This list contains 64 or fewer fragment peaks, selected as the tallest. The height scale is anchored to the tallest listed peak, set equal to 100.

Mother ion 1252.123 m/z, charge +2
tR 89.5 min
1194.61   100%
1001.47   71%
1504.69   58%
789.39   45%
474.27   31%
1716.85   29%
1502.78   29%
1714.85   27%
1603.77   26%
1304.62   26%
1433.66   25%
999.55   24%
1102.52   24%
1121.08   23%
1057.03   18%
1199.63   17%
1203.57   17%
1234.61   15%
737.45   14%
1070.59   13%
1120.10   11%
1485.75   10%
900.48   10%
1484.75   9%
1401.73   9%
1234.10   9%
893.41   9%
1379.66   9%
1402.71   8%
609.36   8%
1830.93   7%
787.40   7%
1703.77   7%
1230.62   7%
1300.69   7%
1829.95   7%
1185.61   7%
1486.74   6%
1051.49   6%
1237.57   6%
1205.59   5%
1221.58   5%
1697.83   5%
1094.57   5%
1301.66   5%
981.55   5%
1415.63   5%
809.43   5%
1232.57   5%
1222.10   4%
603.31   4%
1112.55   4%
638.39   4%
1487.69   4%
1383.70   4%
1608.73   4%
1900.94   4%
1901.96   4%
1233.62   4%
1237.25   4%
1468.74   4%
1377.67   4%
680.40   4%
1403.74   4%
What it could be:
  DFKPGEILVAETTTPDWEPVMK (99%)
Explained intensity: 79%
Bonds covered: 15 of 21
Neutral mass: 2502.231 Da
Order not fixed by the main ion series: P4-E6, P15-D16, P19-K22
Peak labels:
mz,ion
1194.61,y21^2+
1001.47,y8
1504.69,y13
789.39,y6
474.27,y4
1716.85,y15
1502.78,b14
1714.85,b16
1603.77,y14
1304.62,y11
1433.66,y12
999.55,b9
1102.52,y9
1121.08,y20^2+
1057.03,y19^2+
1199.63,b11
1203.57,y10
1070.59,b10
1485.75,b14-NH3
900.48,b8
1484.75,b14-H2O
1401.73,b13
609.36,internal-PGEILV
787.40,b7
1300.69,b12
1829.95,y16
1185.61,y21-H2O^2+
1697.83,b16-NH3
981.55,b9-H2O
603.31,y5
1112.55,y20-NH3^2+
1487.69,y13-NH3
1383.70,b13-H2O
1900.94,b17

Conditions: The digestion used trypsin. Spectra were acquired by CID fragmentation; the instrument was LTQ Orbitrap Velos.